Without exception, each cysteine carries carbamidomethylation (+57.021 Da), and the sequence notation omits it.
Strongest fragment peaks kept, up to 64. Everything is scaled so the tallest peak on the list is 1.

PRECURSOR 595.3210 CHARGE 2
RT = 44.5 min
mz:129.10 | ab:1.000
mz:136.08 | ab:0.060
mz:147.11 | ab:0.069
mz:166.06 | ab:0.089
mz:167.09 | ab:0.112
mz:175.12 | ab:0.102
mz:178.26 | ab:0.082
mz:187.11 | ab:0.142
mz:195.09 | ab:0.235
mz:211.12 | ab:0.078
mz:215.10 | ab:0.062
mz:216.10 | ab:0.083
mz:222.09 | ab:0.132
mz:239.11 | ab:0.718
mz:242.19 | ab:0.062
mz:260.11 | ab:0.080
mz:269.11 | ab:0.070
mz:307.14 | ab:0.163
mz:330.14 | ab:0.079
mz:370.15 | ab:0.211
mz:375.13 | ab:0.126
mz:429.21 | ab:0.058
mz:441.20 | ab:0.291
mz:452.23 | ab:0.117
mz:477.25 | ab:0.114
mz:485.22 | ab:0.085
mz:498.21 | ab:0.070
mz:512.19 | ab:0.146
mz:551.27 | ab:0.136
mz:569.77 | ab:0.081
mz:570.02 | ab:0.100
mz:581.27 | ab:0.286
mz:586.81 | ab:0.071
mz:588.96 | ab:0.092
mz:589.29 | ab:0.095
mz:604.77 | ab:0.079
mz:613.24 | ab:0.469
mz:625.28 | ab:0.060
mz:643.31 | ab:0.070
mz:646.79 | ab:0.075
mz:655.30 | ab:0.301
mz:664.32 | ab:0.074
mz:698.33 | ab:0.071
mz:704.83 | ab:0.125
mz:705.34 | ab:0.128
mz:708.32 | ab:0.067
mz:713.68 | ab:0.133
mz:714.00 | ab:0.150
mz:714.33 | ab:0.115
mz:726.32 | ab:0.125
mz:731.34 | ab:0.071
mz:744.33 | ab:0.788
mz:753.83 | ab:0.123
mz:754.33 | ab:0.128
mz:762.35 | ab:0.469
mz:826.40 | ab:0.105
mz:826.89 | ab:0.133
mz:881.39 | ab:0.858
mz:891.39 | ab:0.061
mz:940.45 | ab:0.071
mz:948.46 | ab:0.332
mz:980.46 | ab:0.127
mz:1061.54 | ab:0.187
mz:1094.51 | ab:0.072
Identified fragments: 147.11 -> y1 +K; 307.14 -> y2 +C; 477.25 -> y4 +GL; 948.46 -> y8; 1061.54 -> y9 +L; 242.19 -> b2 +KL; 129.10 -> y1-H2O; 586.81 -> precursor-NH3++
Peptide: KLGEWVGLCK (probable)
Modified residues: only the fixed ones; Elemental formula: C54H88N14O14S; Intensity explained: 18%; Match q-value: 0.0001; Protein: Small ribosomal subunit protein eS12 (Rps12, P63323); Position in protein: 84-93; Organism: Mus musculus; Neutral mass: 1188.627 Da; Order not shown by the fragments: G3-V6, G7-L8

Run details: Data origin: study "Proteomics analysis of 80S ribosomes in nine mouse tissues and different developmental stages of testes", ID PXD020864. Organism: Mus musculus. Recorded for this sample: material: brain; time: adult; extract: 80S ribosome (monosome) proteins. The protease used was trypsin. The spectra come from Orbitrap Fusion Lumos, and fragmentation was by HCD.